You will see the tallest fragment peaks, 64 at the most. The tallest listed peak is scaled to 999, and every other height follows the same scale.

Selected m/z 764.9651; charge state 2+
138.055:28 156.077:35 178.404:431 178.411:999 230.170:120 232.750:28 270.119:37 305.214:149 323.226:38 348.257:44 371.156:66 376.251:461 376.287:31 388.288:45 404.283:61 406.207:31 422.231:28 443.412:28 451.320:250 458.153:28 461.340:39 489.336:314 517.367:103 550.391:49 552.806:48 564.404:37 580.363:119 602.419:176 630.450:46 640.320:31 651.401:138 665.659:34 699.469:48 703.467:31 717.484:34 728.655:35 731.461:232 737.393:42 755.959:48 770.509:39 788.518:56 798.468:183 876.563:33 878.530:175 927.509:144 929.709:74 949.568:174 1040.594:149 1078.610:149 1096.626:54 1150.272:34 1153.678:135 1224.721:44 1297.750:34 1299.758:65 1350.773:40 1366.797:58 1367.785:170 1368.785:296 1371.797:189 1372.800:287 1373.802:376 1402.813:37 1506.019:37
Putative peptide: (+304.21)-AILEFAEK(+304.21)
ID confidence: 99%
Calculated mass: 1527.9158 Da
Precursor mass error: -0.1 ppm
Matched intensity: 41%
Backbone bonds with an ion: 7 of 7
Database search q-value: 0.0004
Source protein: Tyrosine-protein phosphatase non-receptor type 9 (PTPN9, P43378)
Location: 570-577
Protein's organism: Homo sapiens
Neutral mass: 1527.916 Da
Order taken from the database: none
Annotation: 305.214 [cleaved tag] | 348.257 [a_1] | 376.251 [b_1] | 451.320 [y_1] | 461.340 [a_2] | 489.336 [b_2] | 580.363 [y_2] | 602.419 [b_3] | 651.401 [y_3] | 703.467 [a_4] | 731.461 [b_4] | 755.959 [prec-18(2+)] | 798.468 [y_4] | 878.530 [b_5] | 927.509 [y_5] | 949.568 [b_6] | 1040.594 [y_6] | 1078.610 [b_7] | 1153.678 [y_7]

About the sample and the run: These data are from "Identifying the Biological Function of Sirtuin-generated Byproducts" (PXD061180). The sample analysed here came from Homo sapiens. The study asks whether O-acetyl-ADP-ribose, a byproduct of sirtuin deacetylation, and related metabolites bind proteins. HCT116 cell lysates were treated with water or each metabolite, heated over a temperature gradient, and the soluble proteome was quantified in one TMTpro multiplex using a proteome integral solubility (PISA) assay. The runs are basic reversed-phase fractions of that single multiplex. The sample: strain: HCT116; material: cell lysate; extract: soluble fraction after 48-58 °C heat gradient; multiplexed treatments: water control, O-acetyl-ADP-ribose, ADP-ribose, nicotinamide, NAD, AMP (1 mM each). The peptides come from proteins digested with trypsin. Instrument: Orbitrap Fusion Lumos (fragmentation by HCD).